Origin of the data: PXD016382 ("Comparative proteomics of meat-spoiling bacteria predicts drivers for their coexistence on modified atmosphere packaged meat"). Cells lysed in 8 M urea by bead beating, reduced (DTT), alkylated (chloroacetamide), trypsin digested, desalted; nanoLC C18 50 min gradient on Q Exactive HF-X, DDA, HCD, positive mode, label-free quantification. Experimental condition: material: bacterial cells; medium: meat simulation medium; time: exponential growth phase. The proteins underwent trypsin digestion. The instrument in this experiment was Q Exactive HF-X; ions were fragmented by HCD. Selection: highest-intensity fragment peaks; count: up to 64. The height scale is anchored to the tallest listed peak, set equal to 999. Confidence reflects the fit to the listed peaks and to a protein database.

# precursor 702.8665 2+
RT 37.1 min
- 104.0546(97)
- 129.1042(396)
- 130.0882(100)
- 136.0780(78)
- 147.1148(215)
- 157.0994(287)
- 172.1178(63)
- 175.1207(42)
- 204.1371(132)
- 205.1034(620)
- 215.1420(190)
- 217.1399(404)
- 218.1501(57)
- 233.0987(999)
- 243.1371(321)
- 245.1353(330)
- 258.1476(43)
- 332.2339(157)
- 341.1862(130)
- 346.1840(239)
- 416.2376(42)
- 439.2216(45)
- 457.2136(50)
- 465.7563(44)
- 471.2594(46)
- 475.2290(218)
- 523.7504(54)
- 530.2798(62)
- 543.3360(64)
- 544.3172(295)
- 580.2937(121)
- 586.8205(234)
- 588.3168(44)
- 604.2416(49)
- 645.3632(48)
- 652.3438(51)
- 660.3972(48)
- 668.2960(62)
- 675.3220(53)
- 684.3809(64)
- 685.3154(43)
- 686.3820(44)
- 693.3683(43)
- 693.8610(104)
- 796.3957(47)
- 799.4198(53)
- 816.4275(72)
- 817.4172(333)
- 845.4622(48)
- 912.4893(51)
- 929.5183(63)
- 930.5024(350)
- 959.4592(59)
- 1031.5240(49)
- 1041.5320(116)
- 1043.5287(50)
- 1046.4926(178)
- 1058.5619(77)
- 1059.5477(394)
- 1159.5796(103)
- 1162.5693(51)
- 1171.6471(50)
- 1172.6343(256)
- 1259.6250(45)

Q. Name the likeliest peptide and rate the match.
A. TMIELDGTPN(deam)KGK
Estimated probability: 98%

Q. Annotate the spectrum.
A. b2 233.0987 | a2 205.1034 | internal MI-CO 217.1399 | y1-H2O 129.1042 | y10 1059.5477 | y9 930.5024 | y8 817.4172 | internal MI 245.1353 | internal IE 243.1371 | y5 544.3172 | y11 1172.6343 | b3 346.1840 | y11²⁺ 586.8205 | b4 475.2290 | y1 147.1148 | internal IE-CO 215.1420 | y3 332.2339 | y2 204.1371 | internal PN(deam)K 341.1862 | y10-H2O 1041.5320 | precursor-H2O²⁺ 693.8610 | y1-NH3 130.0882 | M immonium 104.0546 | y7-H2O 684.3809 | y10²⁺ 530.2798 | y9-H2O 912.4893 | y12²⁺ 652.3438 | b4-H2O 457.2136 | y6 645.3632 | b5 588.3168 | y9²⁺ 465.7563